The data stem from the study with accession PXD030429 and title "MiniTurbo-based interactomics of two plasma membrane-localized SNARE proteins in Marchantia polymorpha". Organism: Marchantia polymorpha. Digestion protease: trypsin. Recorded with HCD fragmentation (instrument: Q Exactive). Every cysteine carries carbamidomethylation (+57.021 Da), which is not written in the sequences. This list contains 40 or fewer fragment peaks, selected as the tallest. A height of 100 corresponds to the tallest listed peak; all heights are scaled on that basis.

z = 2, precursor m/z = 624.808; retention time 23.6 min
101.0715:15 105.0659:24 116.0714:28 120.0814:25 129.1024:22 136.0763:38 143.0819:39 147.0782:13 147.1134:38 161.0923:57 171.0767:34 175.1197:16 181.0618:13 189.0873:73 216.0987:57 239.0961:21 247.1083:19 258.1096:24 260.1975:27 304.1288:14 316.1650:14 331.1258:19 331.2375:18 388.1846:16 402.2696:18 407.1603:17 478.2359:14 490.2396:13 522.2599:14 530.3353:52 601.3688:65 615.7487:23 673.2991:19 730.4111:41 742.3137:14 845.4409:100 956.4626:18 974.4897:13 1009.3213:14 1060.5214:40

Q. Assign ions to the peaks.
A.
mz,ion
147.1134,y1
260.1975,y2
331.2375,y3
402.2696,y4
530.3353,y6
601.3688,y7
730.4111,y8
845.4409,y9
1060.5214,y11
189.0873,b2
129.1024,y1-18
956.4626,y10-17
522.2599,y11-17^2
171.0767,b2-18
258.1096,b3-18
161.0923,a2
143.0819,internal AA
216.0987,internal SQ
331.1258,internal SQD
101.0715,imm. Q

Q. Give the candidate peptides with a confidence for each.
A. STSQDEAGAAAIK
Posterior probability: 99%

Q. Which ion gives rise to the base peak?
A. m/z 845.4409, ion y9, the last 9 residues (DEAGAAAIK), charge 1+.

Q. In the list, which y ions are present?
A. y1, y2, y3, y4, y6, y7, y8, y9 and y11.

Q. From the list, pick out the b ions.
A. b2.